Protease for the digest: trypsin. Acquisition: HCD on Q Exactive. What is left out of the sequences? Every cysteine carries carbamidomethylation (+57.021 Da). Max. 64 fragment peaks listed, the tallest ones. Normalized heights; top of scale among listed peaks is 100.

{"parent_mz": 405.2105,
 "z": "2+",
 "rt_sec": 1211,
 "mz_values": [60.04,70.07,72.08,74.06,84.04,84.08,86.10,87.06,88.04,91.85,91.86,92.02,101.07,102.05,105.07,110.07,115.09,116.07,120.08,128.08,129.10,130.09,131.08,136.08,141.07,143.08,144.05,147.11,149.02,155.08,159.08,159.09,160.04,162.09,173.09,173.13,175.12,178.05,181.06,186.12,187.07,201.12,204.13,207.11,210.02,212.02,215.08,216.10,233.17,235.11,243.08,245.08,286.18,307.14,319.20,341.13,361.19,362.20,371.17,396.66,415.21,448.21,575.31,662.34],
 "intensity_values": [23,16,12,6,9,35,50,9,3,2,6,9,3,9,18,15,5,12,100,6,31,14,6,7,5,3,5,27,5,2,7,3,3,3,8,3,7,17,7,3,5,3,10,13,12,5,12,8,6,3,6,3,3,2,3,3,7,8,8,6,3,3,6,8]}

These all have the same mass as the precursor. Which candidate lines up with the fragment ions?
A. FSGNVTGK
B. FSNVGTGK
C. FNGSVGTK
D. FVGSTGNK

Answer: B, FSNVGTGK.

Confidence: 0.99
Explained peaks: 60.04 imm S, 72.08 imm V, 74.06 imm T, 84.08 imm K-NH3, 87.06 imm N, 120.08 imm F, 129.10 y(1)-H2O, 130.09 y(1)-NH3, 147.11 y(1), 173.09 y(4)-NH3 2+, 186.12 y(2)-H2O, 204.13 y(2), 207.11 a(2), 216.10 internal GTG, 235.11 b(2), 362.20 y(4), 448.21 b(4), 575.31 y(6), 662.34 y(7)